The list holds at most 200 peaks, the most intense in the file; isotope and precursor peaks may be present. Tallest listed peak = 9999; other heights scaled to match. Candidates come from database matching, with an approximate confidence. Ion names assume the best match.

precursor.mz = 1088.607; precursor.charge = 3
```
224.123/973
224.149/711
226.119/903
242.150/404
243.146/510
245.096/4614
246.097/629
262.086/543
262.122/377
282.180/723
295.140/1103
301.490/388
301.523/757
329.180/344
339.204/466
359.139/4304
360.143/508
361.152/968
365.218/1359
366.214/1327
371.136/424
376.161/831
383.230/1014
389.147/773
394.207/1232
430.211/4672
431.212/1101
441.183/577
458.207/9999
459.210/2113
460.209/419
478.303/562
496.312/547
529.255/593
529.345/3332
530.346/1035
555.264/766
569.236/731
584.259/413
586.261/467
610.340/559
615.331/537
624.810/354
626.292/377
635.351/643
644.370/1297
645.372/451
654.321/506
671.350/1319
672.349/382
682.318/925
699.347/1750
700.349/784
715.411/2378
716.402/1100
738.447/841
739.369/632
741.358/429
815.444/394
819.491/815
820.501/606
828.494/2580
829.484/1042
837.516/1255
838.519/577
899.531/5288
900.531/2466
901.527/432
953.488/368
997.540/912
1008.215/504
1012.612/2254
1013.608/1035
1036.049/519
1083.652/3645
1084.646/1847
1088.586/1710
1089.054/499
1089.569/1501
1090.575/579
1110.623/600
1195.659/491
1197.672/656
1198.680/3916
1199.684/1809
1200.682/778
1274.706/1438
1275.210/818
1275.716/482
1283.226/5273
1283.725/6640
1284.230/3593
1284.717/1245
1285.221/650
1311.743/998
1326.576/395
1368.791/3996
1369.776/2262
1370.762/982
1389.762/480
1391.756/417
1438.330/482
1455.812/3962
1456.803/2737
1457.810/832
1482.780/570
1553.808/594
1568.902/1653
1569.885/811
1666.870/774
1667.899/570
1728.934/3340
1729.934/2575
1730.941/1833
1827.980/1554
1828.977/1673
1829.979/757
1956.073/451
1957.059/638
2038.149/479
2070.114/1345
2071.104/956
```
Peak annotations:
* 242.15 = b(3)
* 243.15 = int NK
* 245.10 = int PM[Oxidation]
* 246.10 = int PM[Oxidation] isotope
* 262.09 = int M[Oxidation]N
* 282.18 = int PAL
* 329.18 = int TIN
* 339.20 = b(4)
* 359.14 = int PM[Oxidation]N
* 360.14 = int PM[Oxidation]N isotope
* 361.15 = int M[Oxidation]NV
* 383.23 = int PALT
* 458.21 = int PM[Oxidation]NV
* 459.21 = int PM[Oxidation]NV isotope
* 496.31 = int PALTI
* 529.35 = y(4)
* 530.35 = y(4) isotope
* 635.35 = b(7)-CH4SO
* 644.37 = y(5)
* 645.37 = y(5) isotope
* 671.35 = a(7)
* 672.35 = a(7) isotope
* 682.32 = b(7)-NH3
* 699.35 = b(7)
* 700.35 = b(7) isotope
* 715.41 = y(6)
* 828.49 = y(7)
* 899.53 = y(8)
* 900.53 = y(8) isotope
* 901.53 = y(8) 2nd isotope
* 1008.22 = y(28) 3+
* 1012.61 = y(9)
* 1013.61 = y(9) isotope
* 1083.65 = y(10)
* 1198.68 = y(11)
* 1199.68 = y(11) isotope
* 1200.68 = y(11) 2nd isotope
* 1274.71 = y(24)-NH3 2+
* 1275.21 = y(24)-NH3 2+ isotope
* 1275.72 = y(24)-NH3 2+ 2nd isotope
* 1283.23 = y(24) 2+
* 1283.73 = y(24) 2+ isotope
* 1284.23 = y(24) 2+ 2nd isotope
* 1311.74 = y(12)
* 1368.79 = y(13)
* 1389.76 = y(26) 2+
* 1455.81 = y(14)
* 1456.80 = y(14) isotope
* 1457.81 = y(14) 2nd isotope
* 1568.90 = y(15)
* 1728.93 = y(16)
* 1729.93 = y(16) isotope
* 1730.94 = y(16) 2nd isotope
* 1827.98 = y(17)
* 1828.98 = y(17) isotope
* 1829.98 = y(17) 2nd isotope
* 1956.07 = y(18)
* 2070.11 = y(19)
* 2071.10 = y(19) isotope
Ranking:
* AGIPM[Oxidation]NVPALTINKVC[Carbamidomethyl]LSGLDAIALADQLIR (prob. 99%)
Cleavages seen: 20 of 30 | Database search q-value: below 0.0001 | Protein: Probable acetyl-CoA acetyltransferase (OGH68_25190, A0ABY6IBR1) | Neutral mass: 3262.799 Da | Residues whose order the peaks leave open: A1-I3, N6-V7, P8-I12, Q28-R31

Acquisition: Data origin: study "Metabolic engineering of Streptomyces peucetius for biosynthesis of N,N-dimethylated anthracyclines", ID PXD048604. Material from Streptomyces peucetius subsp. caesius was analysed. Enzyme: trypsin. The instrument was Q Exactive HF, and the fragmentation method was HCD.